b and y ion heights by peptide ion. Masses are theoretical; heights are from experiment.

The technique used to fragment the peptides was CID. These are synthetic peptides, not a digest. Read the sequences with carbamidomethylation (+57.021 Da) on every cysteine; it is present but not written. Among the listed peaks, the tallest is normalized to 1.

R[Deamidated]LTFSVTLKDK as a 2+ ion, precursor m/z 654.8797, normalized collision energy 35
262.140 | 0.050 y2
271.176 | 0.040 b2
372.224 | 0.040 b3
390.235 | 0.030 y3
469.271 | 0.030 y8++
503.319 | 0.030 y4
519.293 | 0.080 b4
576.337 | 1.000 y10++
581.827 | 0.010 b10++
604.366 | 0.080 y5
703.435 | 0.060 y6
790.467 | 0.140 y7
919.525 | 0.010 b8
937.535 | 0.130 y8
1038.583 | 0.260 y9
1151.667 | 0.100 y10
1162.647 | 0.030 b10

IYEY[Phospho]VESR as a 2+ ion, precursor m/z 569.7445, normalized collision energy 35
175.119 | 0.010 y1
262.151 | 0.100 y2
277.155 | 0.260 b2
391.194 | 0.060 y3
406.197 | 0.070 b3
431.671 | 0.050 y6++
490.262 | 0.110 y4
513.202 | 0.350 y7++
649.227 | 0.070 b4
733.292 | 0.290 y5
748.295 | 0.040 b5
862.334 | 1.000 y6
877.338 | 0.090 b6
964.370 | 0.020 b7
1025.398 | 0.100 y7

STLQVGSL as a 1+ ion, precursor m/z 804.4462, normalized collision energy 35
302.171 | 0.030 b3
375.224 | 0.090 y4
430.230 | 0.380 b4
503.282 | 0.260 y5
529.298 | 0.970 b5
586.320 | 0.390 b6
616.366 | 0.200 y6
673.352 | 1.000 b7

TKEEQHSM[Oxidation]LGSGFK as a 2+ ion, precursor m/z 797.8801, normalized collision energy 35
230.150 | 0.045 b2
294.181 | 0.045 y2
351.203 | 0.205 y3
359.193 | 0.182 b3
420.696 | 0.045 b7++
438.235 | 0.227 y4
488.235 | 0.341 b4
490.237 | 0.023 y9++
494.214 | 0.068 b8++
495.256 | 0.386 y5
550.756 | 0.045 b9++
554.266 | 0.045 y10++
579.266 | 0.114 b10++
608.340 | 0.318 y6
616.294 | 0.227 b5
618.788 | 0.068 y11++
622.782 | 0.114 b11++
651.293 | 0.409 b12++
683.309 | 0.909 y12++
724.827 | 0.864 b13++
747.356 | 0.250 y13++
753.353 | 1.000 b6
755.376 | 0.341 y7
840.385 | 0.205 b7
842.408 | 0.750 y8
979.467 | 0.636 y9
987.420 | 0.159 b8
1100.504 | 0.318 b9
1107.525 | 0.295 y10
1157.526 | 0.136 b10
1236.568 | 0.318 y11
1244.558 | 0.136 b11
1301.579 | 0.295 b12
1365.610 | 0.341 y12
1448.647 | 0.136 b13

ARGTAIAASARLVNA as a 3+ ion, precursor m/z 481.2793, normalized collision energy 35
204.098 | 0.110 y2
303.166 | 0.020 y3
321.190 | 0.020 b7++
356.709 | 0.050 b8++
365.714 | 0.010 y7++
400.225 | 0.030 b9++
401.233 | 0.040 y8++
416.250 | 0.020 y4
435.743 | 0.010 b10++
436.751 | 0.100 y9++
457.252 | 0.020 b5
513.794 | 0.030 b11++
570.336 | 0.110 b6
572.352 | 0.030 y5
619.870 | 1.000 b13++
641.373 | 0.030 b7
643.389 | 0.020 y6
676.891 | 0.210 b14++
730.421 | 0.030 y7
801.458 | 0.020 y8

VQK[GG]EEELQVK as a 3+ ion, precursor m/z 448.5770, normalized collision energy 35
147.113 | 0.050 y1
228.134 | 0.270 b2
235.640 | 0.030 b3++
244.166 | 0.060 y4++
246.181 | 0.120 y2
300.161 | 0.160 b4++
308.687 | 0.040 y5++
364.682 | 0.280 b5++
373.208 | 0.050 y6++
374.240 | 0.190 y3
429.204 | 1.000 b6++
437.729 | 0.090 y7++
470.272 | 0.100 b3
485.746 | 0.130 b7++
487.324 | 0.530 y4
549.775 | 0.290 b8++
558.798 | 0.940 y8++
599.315 | 0.170 b4
616.366 | 0.460 y5
622.828 | 0.170 y9++
728.357 | 0.050 b5
745.409 | 0.170 y6
857.400 | 0.030 b6
874.452 | 0.020 y7
970.484 | 0.020 b7

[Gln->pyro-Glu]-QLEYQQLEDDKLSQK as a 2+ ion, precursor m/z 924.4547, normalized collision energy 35
275.171 | 0.050 y2
354.166 | 0.240 b3
362.203 | 0.230 y3
475.287 | 0.200 y4
481.743 | 0.030 y8++
517.229 | 0.280 b4
538.285 | 0.020 y9++
602.314 | 0.050 y10++
603.382 | 0.540 y5
645.288 | 0.280 b5
666.344 | 0.090 y11++
687.315 | 0.060 b11++
718.409 | 0.630 y6
747.875 | 0.750 y12++
773.346 | 0.590 b6
787.373 | 0.030 b13++
812.397 | 0.230 y13++
833.436 | 0.600 y7
851.402 | 0.050 b14++
868.939 | 0.070 y14++
886.430 | 0.670 b7
962.479 | 0.890 y8
1015.473 | 0.090 b8
1075.563 | 1.000 y9
1130.500 | 0.020 b9
1203.622 | 0.450 y10
1245.527 | 0.030 b10
1331.680 | 0.130 y11
1373.622 | 0.020 b11
1486.706 | 0.230 b12
1494.743 | 0.020 y12
1573.738 | 0.080 b13
1701.797 | 0.080 b14

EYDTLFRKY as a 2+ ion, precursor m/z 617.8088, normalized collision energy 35
182.081 | 0.133 y1
293.113 | 0.229 b2
310.176 | 0.145 y2
408.140 | 0.060 b3
414.242 | 1.000 y6++
466.277 | 0.349 y3
471.756 | 0.663 y7++
509.188 | 0.133 b4
527.272 | 0.554 b8++
553.287 | 0.711 y8++
613.346 | 0.157 y4
726.430 | 0.301 y5
769.340 | 0.181 b6
827.477 | 0.711 y6
925.441 | 0.181 b7
942.504 | 0.277 y7
1053.536 | 0.374 b8

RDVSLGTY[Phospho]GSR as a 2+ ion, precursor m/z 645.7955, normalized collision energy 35
262.151 | 0.020 y2
272.135 | 0.390 b2
319.172 | 0.050 y3
371.204 | 0.220 b3
417.181 | 0.010 y7++
458.236 | 0.180 b4
460.697 | 0.010 y8++
486.713 | 0.010 b8++
510.232 | 0.020 y9++
515.224 | 0.020 b9++
558.740 | 0.030 b10++
562.202 | 0.090 y4
567.745 | 0.040 y10++
571.320 | 0.440 b5
628.341 | 1.000 b6
663.250 | 0.070 y5
720.271 | 0.570 y6
729.389 | 0.110 b7
833.355 | 0.250 y7
920.387 | 0.360 y8
972.419 | 0.050 b8
1019.456 | 0.350 y9
1029.440 | 0.060 b9
1116.472 | 0.090 b10
1134.483 | 0.130 y10

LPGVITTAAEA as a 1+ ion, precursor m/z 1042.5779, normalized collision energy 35
367.234 | 0.090 b4
480.318 | 0.090 b5
563.267 | 0.080 y6
581.366 | 0.060 b6
676.351 | 0.030 y7
682.413 | 0.090 b7
753.451 | 0.260 b8
824.488 | 0.360 b9
832.441 | 0.030 y9
929.494 | 0.060 y10
953.530 | 1.000 b10